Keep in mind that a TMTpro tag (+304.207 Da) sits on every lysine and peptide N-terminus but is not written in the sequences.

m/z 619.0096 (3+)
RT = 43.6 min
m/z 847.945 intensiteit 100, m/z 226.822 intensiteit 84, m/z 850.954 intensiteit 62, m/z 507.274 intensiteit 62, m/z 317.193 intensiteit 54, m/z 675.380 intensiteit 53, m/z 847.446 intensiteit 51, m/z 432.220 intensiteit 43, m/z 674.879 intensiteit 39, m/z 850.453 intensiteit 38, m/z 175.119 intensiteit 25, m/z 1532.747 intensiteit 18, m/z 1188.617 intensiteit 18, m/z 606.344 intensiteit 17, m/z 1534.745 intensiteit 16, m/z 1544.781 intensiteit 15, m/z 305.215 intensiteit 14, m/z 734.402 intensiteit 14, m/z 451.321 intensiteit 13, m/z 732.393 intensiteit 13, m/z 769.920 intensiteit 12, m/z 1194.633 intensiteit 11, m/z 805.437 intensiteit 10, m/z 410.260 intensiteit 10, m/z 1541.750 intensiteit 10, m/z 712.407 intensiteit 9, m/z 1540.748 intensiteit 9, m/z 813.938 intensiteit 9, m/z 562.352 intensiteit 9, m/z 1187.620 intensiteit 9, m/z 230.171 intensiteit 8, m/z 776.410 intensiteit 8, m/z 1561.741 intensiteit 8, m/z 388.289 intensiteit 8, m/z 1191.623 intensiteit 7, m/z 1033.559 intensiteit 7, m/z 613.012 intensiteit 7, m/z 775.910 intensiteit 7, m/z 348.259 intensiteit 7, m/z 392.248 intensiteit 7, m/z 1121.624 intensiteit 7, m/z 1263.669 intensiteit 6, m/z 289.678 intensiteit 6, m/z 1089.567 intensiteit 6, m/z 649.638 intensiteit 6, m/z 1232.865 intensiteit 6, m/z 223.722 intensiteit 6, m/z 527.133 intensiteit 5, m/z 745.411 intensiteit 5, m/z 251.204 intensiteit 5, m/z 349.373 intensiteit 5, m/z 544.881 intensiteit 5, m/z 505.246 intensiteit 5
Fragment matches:
y1 175.119
y3 317.193
y4 432.220
y8 1121.624
y10 2+ 674.879
y11 2+ 732.393
b1 392.248
b2 507.274
b3 606.344
b4 734.402
b5 805.437
b8 2+ 712.407
b9 2+ 769.920
y7-NH3 1033.559
precursor-H2O 3+ 613.012
intact tag 305.215
y10 2+ 13C 675.380
Proposed sequence: SDVQAAKDDAAR - 99%
Mods: only the fixed ones | Formula: C65[13C]14H133N19[15N]4O27 | Calculated monoisotopic mass: 1854.0092 Da | Mass error: -1.2 ppm | Matched intensity: 39% | Cleavages seen: 8 of 11 | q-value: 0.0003 | Observed mass: 1854.007 Da | Residues whose order the peaks leave open: A6-D8

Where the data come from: enzyme=trypsin. Data were collected on Orbitrap Fusion Lumos.